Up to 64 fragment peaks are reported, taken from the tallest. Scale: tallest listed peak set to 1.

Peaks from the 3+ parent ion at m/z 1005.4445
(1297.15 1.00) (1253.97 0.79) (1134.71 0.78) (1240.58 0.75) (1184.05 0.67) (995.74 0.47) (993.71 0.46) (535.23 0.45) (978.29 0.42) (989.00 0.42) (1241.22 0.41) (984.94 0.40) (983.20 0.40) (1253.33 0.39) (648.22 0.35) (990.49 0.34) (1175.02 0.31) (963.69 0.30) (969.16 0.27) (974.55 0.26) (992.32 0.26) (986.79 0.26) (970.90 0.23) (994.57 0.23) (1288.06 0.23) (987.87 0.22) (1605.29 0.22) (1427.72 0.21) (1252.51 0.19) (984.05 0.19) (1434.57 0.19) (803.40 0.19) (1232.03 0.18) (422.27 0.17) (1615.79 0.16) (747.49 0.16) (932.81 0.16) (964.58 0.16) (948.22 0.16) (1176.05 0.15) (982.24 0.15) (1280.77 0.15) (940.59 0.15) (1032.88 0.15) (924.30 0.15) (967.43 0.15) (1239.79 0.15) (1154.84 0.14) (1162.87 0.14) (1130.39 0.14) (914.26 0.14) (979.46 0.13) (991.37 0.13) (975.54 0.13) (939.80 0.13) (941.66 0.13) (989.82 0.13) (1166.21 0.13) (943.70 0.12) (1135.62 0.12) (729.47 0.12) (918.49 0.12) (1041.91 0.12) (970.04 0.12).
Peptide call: TASPDGYDC(cam)YFDNVGGEFSNAVILQM(ox)K (confidence 90%)
Mods: carbamidomethylation on C9 and oxidation on M26; Protein: Prostaglandin reductase 1 (Ptgr1, Q91YR9); Neutral mass: 3013.312 Da
Peak assignments:
ion	m/z
y3	422.27
y4	535.23
y5	648.22
y6-H2O	729.47
y6	747.49
b9	967.43
b19-H2O++	1032.88
b19++	1041.91
b10	1130.39
b21++	1134.71
b22-H2O++	1175.02
b22++	1184.05
b23++	1240.58
b24-H2O++	1288.06
b24++	1297.15
b26++	1434.57

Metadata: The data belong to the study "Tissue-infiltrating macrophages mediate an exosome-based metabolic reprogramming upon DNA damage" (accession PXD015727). The origin of the sample is Mus musculus. Enzymatic digestion was performed using trypsin. These spectra were measured on LTQ Orbitrap. The fragment scans are low resolution (about ±0.5 m/z).